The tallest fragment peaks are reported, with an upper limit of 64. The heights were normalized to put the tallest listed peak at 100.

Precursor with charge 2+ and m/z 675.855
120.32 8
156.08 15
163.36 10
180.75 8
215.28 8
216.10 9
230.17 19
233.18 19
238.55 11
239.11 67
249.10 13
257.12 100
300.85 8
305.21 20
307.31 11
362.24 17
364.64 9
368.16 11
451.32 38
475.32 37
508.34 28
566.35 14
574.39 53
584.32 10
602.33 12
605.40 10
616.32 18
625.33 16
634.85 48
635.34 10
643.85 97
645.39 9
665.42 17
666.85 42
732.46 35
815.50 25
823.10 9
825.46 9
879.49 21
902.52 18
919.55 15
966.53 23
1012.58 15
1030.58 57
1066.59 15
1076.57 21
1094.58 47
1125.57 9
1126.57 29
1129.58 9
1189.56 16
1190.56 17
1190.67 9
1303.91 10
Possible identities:
* (+304.21)-GLVTGM(+15.99)SQHT (confidence 99%)
PTMs: a TMTpro tag on the N-terminus and oxidation on M6; Calculated mass: 1349.6934 Da; Matched intensity: 60%; Cleavages seen: 8 of 9; Source protein: Exocyst complex component 6 (Exoc6, Q8R313); Protein positions: 793-802; Organism: Mus musculus; Precursor neutral mass: 1349.695 Da
Matched peaks: 216.10 int. SQ, 239.11 y2-H2O, 257.12 y2, 305.21 whole tag, 362.24 b1, 368.16 y3-NH3, 475.32 b2, 574.39 b3, 616.32 b9^2, 643.85 p-CH4SO^2, 666.85 p-H2O^2, 732.46 b5, 815.50 b6-CH4SO, 879.49 b6, 902.52 b7-CH4SO, 966.53 b7, 1030.58 b8-CH4SO, 1066.59 a8, 1076.57 b8-H2O, 1094.58 b8

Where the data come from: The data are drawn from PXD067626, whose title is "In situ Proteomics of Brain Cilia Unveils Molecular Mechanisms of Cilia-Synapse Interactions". The sample comes from Mus musculus. Conditions of this sample: extract: streptavidin-enriched biotinylated proteins; fraction: fraction 6. For digestion, trypsin was used. Fragmentation was carried out by HCD.